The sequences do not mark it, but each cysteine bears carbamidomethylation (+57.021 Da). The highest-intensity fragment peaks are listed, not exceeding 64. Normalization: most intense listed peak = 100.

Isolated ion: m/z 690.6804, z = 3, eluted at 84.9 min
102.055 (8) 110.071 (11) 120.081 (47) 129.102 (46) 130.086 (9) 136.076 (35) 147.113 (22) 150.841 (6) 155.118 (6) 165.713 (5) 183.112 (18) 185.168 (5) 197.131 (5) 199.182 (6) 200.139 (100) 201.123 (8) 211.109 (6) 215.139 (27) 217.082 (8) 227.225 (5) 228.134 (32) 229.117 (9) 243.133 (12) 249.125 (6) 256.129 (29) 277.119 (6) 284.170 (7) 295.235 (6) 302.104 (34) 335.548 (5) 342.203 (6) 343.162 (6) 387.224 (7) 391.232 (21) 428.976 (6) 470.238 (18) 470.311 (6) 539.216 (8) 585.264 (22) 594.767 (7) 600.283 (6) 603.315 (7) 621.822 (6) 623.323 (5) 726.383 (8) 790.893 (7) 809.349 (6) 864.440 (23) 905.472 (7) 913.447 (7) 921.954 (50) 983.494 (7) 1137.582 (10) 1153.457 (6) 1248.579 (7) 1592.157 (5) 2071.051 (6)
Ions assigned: a_2 200.139, y_15^2+ 921.954, imm F 120.081, y_1-18 129.102, b_2 228.134, internal IE-28 215.139, y_14^2+ 864.440, y_1 147.113, y_5 585.264, y_4 470.238, internal IE 243.133, imm H 110.071, y_1-17 130.086, internal LD 229.117, internal DFEF 539.216, imm E 102.055, y_12^2+ 726.383, internal LD-28 201.123, y_2 284.170, y_15-17^2+ 913.447, y_13^2+ 790.893, y_10^2+ 603.315, b_3 343.162, internal FE-28 249.125, internal FE 277.119, b_2-17 211.109
First choice: NLDFEFVHIELKDGEHK [near certain]
Elemental formula: C94H140N24O29; Theoretical neutral mass: 2069.0218 Da; Precursor error: -1.2 ppm; Intensity explained: 63%; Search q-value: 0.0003; Protein match: Glutathione S-transferase F7 (GSTF7, Q9SRY5)

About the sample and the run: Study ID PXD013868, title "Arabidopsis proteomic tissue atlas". The material is from Arabidopsis thaliana. The protease here was trypsin. Spectra were acquired by HCD fragmentation; the instrument was Q Exactive HF.